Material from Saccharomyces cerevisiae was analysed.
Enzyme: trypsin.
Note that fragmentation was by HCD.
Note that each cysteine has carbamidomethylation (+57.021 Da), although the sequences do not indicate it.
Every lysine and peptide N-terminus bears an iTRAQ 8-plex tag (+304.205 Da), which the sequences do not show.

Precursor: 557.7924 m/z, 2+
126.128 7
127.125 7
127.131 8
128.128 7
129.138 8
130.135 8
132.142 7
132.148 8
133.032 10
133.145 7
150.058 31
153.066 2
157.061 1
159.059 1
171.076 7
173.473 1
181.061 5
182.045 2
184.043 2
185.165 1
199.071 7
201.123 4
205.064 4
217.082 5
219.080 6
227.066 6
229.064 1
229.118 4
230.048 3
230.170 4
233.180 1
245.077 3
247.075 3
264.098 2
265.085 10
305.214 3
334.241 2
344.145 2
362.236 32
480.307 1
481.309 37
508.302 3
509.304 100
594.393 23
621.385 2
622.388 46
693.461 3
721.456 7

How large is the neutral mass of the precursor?
1113.570 Da; that is (m/z − 1.00728) times 2.

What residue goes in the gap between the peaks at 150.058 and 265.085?
Gap: 115.027 | Match: aspartate (D) | Residue mass: 115.027

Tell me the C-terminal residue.
M, methionine.

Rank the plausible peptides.
GFIVEDM
Certainty: 99%

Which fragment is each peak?
y1 150.058, y2 265.085, b1 362.236, b2 509.304, b3 622.388, b4 721.456, y2-H2O 247.075, a1 334.241, a2 481.309, a3 594.393, a4 693.461, internal VE-CO 201.123, internal ED-CO 217.082, internal ED-H2O 227.066, internal VE 229.118, internal ED 245.077, internal VED 344.145, intact tag 305.214

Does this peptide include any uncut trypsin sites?
No.

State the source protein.
Large ribosomal subunit protein uL6B (RPL9B, P51401), residues 185 to 191.

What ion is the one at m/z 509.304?
m/z 509.304, ion b2, the first 2 residues (GF), charge 1+.

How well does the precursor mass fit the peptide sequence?
The calculated m/z is 557.7914, so the error is +1.7 ppm.